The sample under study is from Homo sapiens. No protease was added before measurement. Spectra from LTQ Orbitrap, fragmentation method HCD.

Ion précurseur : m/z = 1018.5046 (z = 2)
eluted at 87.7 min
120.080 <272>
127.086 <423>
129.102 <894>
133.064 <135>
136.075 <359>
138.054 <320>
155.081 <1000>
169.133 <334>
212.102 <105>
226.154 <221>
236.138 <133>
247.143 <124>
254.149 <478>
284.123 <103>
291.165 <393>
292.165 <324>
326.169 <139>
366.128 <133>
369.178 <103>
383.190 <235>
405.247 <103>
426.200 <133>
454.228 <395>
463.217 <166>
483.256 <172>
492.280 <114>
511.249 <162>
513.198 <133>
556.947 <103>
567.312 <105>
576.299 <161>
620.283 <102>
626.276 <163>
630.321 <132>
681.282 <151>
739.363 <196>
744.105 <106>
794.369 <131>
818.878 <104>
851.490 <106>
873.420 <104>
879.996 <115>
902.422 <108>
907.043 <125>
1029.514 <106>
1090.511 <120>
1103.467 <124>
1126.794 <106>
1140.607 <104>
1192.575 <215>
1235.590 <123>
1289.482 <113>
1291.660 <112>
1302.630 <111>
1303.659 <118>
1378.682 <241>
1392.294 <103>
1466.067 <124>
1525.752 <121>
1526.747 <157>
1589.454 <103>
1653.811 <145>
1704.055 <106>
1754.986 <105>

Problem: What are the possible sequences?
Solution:
#1 GPVEGAFSVYSDFLLYKSG 0.99

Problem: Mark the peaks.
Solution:
ion	m/z
immonium F	120.080
a2	127.086
immonium Y	136.075
b2	155.081
a3	226.154
b3-H2O	236.138
b3	254.149
y3	291.165
internal YK	292.165
internal PVE	326.169
internal YSD	366.128
b4	383.190
internal LYK	405.247
y4	454.228
internal SDFL	463.217
a6	483.256
internal LYKS	492.280
b6	511.249
internal YSDF	513.198
y5	567.312
y9	1029.514
y10	1192.575
y11	1291.660
y12	1378.682
y13	1525.752
y13 13C	1526.747
y15	1653.811

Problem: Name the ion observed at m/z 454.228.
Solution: Peak at m/z 454.228, assigned y4: the last 4 residues (YKSG), charge 1+.

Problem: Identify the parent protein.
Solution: Cathepsin B (CTSB, P07858), residues 247 to 265.